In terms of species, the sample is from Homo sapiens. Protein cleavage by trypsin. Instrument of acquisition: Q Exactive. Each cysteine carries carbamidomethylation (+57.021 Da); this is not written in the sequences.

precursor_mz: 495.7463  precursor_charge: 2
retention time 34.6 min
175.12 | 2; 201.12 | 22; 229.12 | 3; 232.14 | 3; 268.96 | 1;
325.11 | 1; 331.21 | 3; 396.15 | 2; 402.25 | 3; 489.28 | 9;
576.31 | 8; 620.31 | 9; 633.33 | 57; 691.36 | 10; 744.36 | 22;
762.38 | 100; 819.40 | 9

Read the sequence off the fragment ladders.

Precursor (2+) at m/z 495.7463: neutral mass 989.478 Da.

The y-ion series, read from the C-terminus, with a start of 19.018 (water plus a proton):
y1 175.12: +156.10 = R
y2 232.14: +57.02 = G
y3 331.21: +99.07 = V
y4 402.25: +71.04 = A
y5 489.28: +87.03 = S
y6 576.31: +87.03 = S
y7 633.33: +57.02 = G
y8 762.38: +129.05 = E
Subtracting the last y ion from MH+: 228.11 = a gap (could be D + L/I, or E + V, or M + P, or N + N, in either order)

These steps get as far as (228.11 Da)EGSSAVGR, leaving the gaps open.

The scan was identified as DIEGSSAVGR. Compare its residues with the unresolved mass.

228.11 = DI (calculated 228.111)
Whole peptide: calculated 989.478 Da, measured 989.478.

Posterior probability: 0.99
Annotated peaks: 175.12 y1 | 201.12 a2 | 229.12 b2 | 232.14 y2 | 331.21 y3 | 402.25 y4 | 489.28 y5 | 576.31 y6 | 633.33 y7 | 744.36 y8-H2O | 762.38 y8